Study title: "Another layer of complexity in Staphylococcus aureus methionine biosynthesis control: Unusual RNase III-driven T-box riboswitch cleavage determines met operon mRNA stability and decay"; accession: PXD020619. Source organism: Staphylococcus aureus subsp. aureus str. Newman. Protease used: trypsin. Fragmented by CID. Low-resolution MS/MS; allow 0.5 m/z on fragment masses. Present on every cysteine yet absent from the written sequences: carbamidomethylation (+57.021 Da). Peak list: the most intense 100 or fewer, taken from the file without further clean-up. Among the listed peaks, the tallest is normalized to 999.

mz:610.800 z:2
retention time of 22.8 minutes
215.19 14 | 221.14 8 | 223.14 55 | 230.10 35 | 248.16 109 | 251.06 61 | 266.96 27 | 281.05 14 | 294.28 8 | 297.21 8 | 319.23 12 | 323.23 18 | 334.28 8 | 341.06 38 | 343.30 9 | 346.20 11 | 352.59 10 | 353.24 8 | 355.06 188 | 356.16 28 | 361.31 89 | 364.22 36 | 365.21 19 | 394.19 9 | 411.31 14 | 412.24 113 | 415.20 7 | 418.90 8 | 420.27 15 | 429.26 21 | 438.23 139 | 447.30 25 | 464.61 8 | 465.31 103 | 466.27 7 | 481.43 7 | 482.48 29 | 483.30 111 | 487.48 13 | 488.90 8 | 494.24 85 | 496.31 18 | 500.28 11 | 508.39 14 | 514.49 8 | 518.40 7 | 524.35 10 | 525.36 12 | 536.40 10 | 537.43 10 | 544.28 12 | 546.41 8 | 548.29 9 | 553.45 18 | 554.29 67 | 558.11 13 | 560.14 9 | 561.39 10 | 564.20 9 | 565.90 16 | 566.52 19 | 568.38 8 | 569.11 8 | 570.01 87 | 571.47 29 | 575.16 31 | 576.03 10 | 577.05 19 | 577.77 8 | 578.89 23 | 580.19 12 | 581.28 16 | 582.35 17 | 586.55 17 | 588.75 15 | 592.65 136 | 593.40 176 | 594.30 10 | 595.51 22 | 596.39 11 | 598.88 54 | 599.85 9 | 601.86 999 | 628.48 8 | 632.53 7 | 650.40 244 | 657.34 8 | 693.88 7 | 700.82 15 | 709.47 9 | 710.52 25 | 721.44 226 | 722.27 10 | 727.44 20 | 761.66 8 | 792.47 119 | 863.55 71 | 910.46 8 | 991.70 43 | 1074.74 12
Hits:
1) QTQAAAGVEAM[Oxidation]K [99%]
Modified residues: oxidation on M11
Molecular formula: C49H85N15O19S
Share of listed intensity explained: 57%
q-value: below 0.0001
Order not fixed by the main ion series: Q1-T2, E9-K12
Annotation: 601.86 [parent-H2O++]; 650.40 [y6+]; 721.44 [y7+]; 593.40 [y5+]; 792.47 [y8+]; 412.24 [b4-NH3+]; 483.30 [b5-NH3+]; 361.31 [y7++]; 494.24 [y4+]; 863.55 [y9+]; 554.29 [b6-NH3+]; 991.70 [y10+]; 230.10 [b2+]; 571.47 [b6+]; 710.52 [b8-NH3+]; 429.26 [b4+]; 727.44 [b8+]; 722.27 [y7+ isotope]; 594.30 [y5+ isotope]